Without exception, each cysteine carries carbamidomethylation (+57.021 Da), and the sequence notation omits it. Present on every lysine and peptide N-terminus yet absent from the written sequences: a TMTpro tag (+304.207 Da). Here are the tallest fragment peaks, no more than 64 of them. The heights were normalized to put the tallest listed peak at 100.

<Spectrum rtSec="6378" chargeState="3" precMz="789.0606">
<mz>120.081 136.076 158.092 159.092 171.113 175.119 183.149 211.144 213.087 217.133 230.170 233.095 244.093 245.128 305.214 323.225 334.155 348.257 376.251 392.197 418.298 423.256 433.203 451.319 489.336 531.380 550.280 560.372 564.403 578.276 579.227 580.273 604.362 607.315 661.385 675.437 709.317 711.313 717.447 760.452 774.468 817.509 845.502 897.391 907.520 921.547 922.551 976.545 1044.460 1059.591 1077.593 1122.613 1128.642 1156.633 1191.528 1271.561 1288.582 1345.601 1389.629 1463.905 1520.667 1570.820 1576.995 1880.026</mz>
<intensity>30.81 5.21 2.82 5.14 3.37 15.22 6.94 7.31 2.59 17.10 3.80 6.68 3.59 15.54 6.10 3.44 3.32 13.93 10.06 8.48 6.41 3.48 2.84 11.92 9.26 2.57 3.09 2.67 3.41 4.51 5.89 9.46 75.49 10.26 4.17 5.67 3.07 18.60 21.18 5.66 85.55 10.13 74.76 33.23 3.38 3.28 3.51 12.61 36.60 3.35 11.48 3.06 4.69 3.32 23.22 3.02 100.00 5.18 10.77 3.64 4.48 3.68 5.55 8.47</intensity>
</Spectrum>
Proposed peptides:
1. ALDIGAMTPFFWMFEER [99%]
Elemental formula: C105[13C]7H162N22[15N]2O28S2; Theoretical neutral mass: 2364.1607 Da; Precursor mass error: -0.3 ppm; Matched intensity: 83%; Bond coverage: 15 of 16; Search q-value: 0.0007; Precursor neutral mass: 2364.160 Da; Cleavage: one end was not made by the enzyme
Fragment matches: y(9) at 1288.582 | b(5) at 774.468 | b(3) at 604.362 | b(6) at 845.502 | y(7) at 1044.460 | y(6) at 897.391 | immonium F at 120.081 | y(8) at 1191.528 | b(4) at 717.447 | y(5) at 711.313 | int. PF-CO at 217.133 | int. PF at 245.128 | y(1) at 175.119 | a(1) at 348.257 | b(7) at 976.545 | b(8) at 1077.593 | y(10) at 1389.629 | a(6) at 817.509 | b(1) at 376.251 | y(4) at 580.273 | b(2) at 489.336 | int. PFF at 392.197 | int. MT at 233.095 | whole tag at 305.214 | immonium W at 159.092 | int. PFFW at 578.276 | y(11) at 1520.667 | int. IG at 171.113 | b(8)-H2O at 1059.591 | int. FW at 334.155 | b(9)-H2O at 1156.633 | int. PFFWM at 709.317 | y(9)-NH3 at 1271.561 | y(3) at 433.203 | y(1)-NH3 at 158.092

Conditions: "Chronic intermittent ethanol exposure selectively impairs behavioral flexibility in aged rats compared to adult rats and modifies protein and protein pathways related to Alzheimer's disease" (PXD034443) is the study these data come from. Sample: Rattus norvegicus. The sample: material: hippocampus; time: aged (70 weeks old at start); tmt mix: ethanol gavage and water gavage rats; fraction: 19. Proteins were cut into peptides with trypsin. Acquired on Q Exactive HF.